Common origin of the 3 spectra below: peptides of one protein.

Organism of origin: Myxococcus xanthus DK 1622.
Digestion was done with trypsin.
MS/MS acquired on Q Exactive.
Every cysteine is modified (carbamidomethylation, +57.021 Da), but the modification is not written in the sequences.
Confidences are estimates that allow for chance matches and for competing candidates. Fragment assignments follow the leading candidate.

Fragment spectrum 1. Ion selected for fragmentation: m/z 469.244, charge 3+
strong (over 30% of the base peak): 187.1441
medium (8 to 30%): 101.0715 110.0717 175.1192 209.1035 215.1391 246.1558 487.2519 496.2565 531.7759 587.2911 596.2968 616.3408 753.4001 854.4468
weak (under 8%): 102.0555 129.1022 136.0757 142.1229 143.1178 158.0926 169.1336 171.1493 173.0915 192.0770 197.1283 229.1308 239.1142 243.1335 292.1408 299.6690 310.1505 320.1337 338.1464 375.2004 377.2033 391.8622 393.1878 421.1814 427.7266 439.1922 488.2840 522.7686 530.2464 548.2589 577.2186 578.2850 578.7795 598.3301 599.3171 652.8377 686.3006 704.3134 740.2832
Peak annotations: imm Q (101.0715), imm E (102.0555), imm H (110.0717), y1-NH3+ (158.0926), y1+ (175.1192), a2+ (187.1441), b2-H2O+ (197.1283), int(AH) (209.1035), b2+ (215.1391), y2-NH3+ (229.1308), int(HT) (239.1142), int(LE) (243.1335), y2+ (246.1558), int(AHT-H2O) (292.1408), y5-H2O++ (299.6690), int(AHT) (310.1505), int(EAH-H2O) (320.1337), int(EAH) (338.1464), y3+ (375.2004), y6++ (377.2033), y7++ (427.7266), int(EAHT) (439.1922), y8-H2O++ (487.2519), y4+ (488.2840), y8++ (496.2565), y9-H2O++ (522.7686), y9++ (531.7759), y10-H2O++ (587.2911), y10++ (596.2968), y5-H2O+ (598.3301), y5-NH3+ (599.3171), y5+ (616.3408), y11++ (652.8377), y6+ (753.4001), y7+ (854.4468)
Sequences that fit:
#1 TLEAHTHQLEAR [99%]

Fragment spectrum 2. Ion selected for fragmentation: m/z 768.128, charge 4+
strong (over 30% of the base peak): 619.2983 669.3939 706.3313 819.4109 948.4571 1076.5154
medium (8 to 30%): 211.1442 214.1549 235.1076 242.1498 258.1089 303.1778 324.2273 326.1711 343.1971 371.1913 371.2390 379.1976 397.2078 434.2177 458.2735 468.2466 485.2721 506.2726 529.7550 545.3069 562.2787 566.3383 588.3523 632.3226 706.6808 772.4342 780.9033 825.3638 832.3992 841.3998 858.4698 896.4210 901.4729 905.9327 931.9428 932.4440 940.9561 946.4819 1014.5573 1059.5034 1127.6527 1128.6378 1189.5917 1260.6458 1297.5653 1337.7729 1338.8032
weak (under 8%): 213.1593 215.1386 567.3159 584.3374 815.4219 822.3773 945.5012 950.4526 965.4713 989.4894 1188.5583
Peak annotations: a2+ (214.1549), int(IT) (215.1386), b2+ (242.1498), int(QE) (258.1089), y2+ (303.1778), b3-NH3+ (326.1711), b3+ (343.1971), int(IQE) (371.1913), b4-NH3+ (397.2078), y3+ (434.2177), b5-NH3+ (468.2466), b5+ (485.2721), y9-H2O++ (529.7550), y4+ (562.2787), b6-NH3+ (567.3159), b6+ (584.3374), y5+ (619.2983), y6+ (706.3313), y7+ (819.4109), b17-H2O++ (832.3992), b17++ (841.3998), b18-H2O++ (896.4210), b19-H2O++ (931.9428), b19-NH3++ (932.4440), b19++ (940.9561), y8+ (948.4571), y9+ (1076.5154), y10+ (1189.5917), y11+ (1260.6458)
Sequences that fit:
#1 QITAAVSAQDAGTHQMAQAIQELSGQMQR [99%]
Probably co-isolated: VVPLLLEQVSSPVR (2+), giving y3+ (371.2390), y4+ (458.2735), y5+ (545.3069), y7+ (772.4342), y8+ (901.4729), y9+ (1014.5573), y12+ (1337.7729)

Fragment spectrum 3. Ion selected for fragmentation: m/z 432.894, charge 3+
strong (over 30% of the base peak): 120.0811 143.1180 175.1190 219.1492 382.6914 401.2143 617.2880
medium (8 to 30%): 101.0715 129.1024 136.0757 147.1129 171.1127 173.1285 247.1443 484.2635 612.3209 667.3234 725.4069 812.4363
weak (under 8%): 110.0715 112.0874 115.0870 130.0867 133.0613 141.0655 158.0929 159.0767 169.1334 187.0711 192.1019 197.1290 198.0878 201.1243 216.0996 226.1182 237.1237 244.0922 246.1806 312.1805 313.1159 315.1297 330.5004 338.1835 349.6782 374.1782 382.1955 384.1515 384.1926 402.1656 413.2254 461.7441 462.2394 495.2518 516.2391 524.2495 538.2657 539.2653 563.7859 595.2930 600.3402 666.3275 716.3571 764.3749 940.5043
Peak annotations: imm Q (101.0715), imm H (110.0715), imm R-NH3 (112.0874), a2+ (143.1180), y1-NH3+ (158.0929), b2+ (171.1127), y1+ (175.1190), y2+ (312.1805), int(ADQ) (315.1297), int(ADQS) (402.1656), y3+ (413.2254), y8-H2O++ (461.7441), y8-NH3++ (462.2394), y4+ (484.2635), y10++ (563.7859), y5-NH3+ (595.2930), y5+ (612.3209), y6+ (725.4069), y7+ (812.4363), y8+ (940.5043)
Sequences that fit:
#1 GLADQSIQATHR [99%]

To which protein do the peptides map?
Methyl-accepting chemotaxis protein (MCP) signaling domain (MXAN_3453, Q1D6S3).

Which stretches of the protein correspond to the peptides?
TLEAHTHQLEAR (426-437), GLADQSIQATHR (597-608), QITAAVSAQDAGTHQMAQAIQELSGQMQR (664-692).

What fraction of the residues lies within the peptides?
Covered: 53 of 737 residues = 7%.